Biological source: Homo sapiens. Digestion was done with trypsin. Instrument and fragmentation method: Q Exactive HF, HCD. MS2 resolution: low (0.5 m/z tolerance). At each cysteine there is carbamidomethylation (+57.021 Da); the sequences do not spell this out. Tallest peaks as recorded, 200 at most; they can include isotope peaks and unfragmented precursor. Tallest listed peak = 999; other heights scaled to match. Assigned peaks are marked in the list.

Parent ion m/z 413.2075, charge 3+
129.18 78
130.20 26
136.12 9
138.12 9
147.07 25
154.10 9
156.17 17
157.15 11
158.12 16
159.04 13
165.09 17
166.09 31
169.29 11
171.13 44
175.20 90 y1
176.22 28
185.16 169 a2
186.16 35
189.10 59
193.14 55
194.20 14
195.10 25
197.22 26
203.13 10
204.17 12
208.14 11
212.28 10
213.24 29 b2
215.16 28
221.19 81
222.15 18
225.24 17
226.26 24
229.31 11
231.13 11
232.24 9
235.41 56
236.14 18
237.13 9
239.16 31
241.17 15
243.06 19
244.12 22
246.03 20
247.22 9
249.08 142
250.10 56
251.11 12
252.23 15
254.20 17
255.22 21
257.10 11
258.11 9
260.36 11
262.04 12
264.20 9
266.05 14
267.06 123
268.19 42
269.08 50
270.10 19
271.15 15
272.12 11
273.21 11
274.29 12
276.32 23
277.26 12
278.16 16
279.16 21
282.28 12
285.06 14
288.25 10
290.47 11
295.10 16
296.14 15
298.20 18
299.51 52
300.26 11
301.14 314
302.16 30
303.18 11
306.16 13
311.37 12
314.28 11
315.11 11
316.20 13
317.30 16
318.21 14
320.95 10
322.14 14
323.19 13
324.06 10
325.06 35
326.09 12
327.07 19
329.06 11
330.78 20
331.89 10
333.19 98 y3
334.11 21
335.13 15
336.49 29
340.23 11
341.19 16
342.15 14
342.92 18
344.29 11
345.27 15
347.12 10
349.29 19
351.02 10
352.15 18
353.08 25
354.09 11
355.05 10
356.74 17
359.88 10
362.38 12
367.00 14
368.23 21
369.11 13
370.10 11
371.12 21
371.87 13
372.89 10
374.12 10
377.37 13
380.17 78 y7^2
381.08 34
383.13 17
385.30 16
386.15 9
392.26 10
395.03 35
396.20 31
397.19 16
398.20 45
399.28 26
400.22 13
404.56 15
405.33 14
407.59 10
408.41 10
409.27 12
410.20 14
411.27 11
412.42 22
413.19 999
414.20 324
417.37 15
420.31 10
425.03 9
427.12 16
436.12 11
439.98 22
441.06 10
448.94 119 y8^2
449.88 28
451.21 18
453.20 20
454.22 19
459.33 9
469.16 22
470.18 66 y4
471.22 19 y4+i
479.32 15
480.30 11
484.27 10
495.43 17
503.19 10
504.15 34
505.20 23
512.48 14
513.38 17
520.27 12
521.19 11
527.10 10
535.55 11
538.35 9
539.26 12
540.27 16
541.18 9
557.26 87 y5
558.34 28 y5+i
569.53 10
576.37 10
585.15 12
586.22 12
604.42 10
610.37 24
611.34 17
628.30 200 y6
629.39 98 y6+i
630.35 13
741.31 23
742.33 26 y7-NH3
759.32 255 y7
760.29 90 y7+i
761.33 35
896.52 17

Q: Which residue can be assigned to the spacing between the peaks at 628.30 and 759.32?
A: For a gap of 131.02, the match is methionine (M), with residue mass 131.04.

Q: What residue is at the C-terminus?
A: Arginine [R].

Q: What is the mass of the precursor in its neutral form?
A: Multiplying (m/z − 1.00728) by 3 gives a neutral mass of 1236.601 Da.

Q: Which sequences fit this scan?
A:
  VIEHMASHGTR [99%]

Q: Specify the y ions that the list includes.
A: y1, y3, y4, y5, y6, y7 and y8.

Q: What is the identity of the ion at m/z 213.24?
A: The peak at m/z 213.24 comes from b2, that is, the first 2 residues (VI), charge 1+.

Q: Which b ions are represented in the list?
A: b2.

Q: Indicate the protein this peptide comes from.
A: Thioredoxin reductase 2, mitochondrial (TXNRD2, Q9NNW7), residues 264 to 274.